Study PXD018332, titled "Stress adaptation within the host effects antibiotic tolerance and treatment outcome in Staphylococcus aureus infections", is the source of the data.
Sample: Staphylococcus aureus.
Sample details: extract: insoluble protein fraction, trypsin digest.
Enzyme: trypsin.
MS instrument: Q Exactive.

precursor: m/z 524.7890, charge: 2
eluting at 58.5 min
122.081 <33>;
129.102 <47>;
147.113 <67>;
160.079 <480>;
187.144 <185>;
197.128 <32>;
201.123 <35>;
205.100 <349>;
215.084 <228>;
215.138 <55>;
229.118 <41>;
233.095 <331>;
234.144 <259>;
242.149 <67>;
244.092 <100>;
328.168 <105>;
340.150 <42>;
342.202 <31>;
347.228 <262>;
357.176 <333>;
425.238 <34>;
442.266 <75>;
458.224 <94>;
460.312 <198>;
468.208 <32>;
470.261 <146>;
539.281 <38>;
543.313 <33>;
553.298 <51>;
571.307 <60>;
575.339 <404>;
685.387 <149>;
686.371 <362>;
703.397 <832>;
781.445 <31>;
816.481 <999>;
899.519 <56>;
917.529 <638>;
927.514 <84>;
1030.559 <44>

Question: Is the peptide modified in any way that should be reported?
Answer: The answer is no.

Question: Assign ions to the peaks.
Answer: y1-H2O 129.10, y1 147.11, TI-CO internal 187.14, TI-H2O internal 197.13, LS internal 201.12, a2 205.10, b2-H2O 215.08, TI internal 215.14, DI internal 229.12, b2 233.10, y2 234.14, IQ internal 242.15, QD internal 244.09, b3-H2O 328.17, DIL internal 342.20, y3 347.23, IQD internal 357.18, TIQD internal 458.22, y4 460.31, IQDI internal 470.26, y5 575.34, y6-H2O 685.39, y6-NH3 686.37, y6 703.40, y7 816.48, y8-H2O 899.52, y8 917.53

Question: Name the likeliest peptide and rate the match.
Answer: MTIQDILSK
Match probability: 99%

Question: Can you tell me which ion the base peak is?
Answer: You are looking at y7 at m/z 816.481, which corresponds to the last 7 residues (IQDILSK), charge 1+.

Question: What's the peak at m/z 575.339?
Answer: Ion y5 is the peak at m/z 575.339: the last 5 residues (DILSK), charge 1+.

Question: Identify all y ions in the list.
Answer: y1, y2, y3, y4, y5, y6, y7 and y8.

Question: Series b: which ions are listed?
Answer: b2.